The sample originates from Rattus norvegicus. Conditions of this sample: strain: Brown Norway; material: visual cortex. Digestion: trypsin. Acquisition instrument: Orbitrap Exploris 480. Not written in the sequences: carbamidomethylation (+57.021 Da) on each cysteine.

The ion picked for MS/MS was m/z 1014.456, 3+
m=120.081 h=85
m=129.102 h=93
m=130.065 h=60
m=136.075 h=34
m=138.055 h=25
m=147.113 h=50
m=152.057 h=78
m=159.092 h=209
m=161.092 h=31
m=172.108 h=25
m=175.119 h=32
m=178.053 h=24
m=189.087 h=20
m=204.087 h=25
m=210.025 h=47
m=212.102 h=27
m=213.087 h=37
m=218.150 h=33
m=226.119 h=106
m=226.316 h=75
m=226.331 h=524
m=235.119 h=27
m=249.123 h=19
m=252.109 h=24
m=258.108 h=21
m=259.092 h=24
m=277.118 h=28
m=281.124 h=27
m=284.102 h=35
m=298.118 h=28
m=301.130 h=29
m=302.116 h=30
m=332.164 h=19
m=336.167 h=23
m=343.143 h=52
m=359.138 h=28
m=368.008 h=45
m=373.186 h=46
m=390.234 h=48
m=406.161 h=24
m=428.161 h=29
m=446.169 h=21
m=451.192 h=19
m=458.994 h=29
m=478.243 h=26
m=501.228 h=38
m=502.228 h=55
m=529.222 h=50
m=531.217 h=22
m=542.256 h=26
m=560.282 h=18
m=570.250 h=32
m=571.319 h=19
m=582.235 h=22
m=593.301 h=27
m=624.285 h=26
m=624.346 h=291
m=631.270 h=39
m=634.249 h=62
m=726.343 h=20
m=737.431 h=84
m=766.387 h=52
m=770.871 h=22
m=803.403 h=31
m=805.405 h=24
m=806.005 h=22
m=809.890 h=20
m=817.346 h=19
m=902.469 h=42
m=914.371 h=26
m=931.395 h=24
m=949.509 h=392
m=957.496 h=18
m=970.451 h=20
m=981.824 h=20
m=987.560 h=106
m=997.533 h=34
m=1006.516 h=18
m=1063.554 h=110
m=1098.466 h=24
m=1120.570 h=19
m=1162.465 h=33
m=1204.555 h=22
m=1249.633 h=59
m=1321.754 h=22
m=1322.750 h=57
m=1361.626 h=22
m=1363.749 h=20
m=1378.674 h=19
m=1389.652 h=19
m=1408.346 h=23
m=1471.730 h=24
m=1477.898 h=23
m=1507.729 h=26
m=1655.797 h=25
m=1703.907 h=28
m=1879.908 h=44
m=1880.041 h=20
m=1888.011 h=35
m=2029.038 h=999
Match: STSGPGM[Oxidation]PMNWPQFEEWNPDLPHTAAK
Conf.: 98%
Formula: C135H193N35O42S2
Share of listed intensity explained: 39%
Bonds covered: 13 of 26
From protein: Protein kinase C and casein kinase substrate in neurons protein 1 (Pacsin1, Q9Z0W5)
Organism: Rattus norvegicus
What each peak is:
ion	m/z
imm. F	120.081
y_1-H2O	129.102
y_1	147.113
imm. W	159.092
a_2	161.092
b_2	189.087
int(GPG)	212.102
y_2	218.150
b_3-H2O	258.108
int(PGM[Oxidation])	302.116
int(PHT)	336.167
int(PMN)	343.143
int(GPGM[Oxidation])	359.138
int(PQF)	373.186
y_4	390.234
int(FEE)	406.161
int(PHTAA)	478.243
int(PQFE)	502.228
int(PMNW)	529.222
int(PDLPH)	560.282
b_7-CH4SO	570.250
y_6	624.346
int(PQFEE)	631.270
b_7	634.249
y_7	737.431
int(PQFEEW)	817.346
y_9	949.509
y_10	1063.554
b_11-CH4SO	1098.466
b_11	1162.465
y_20^2	1204.555
y_11	1249.633
y_12	1378.674
y_13	1507.729
y_16	1879.908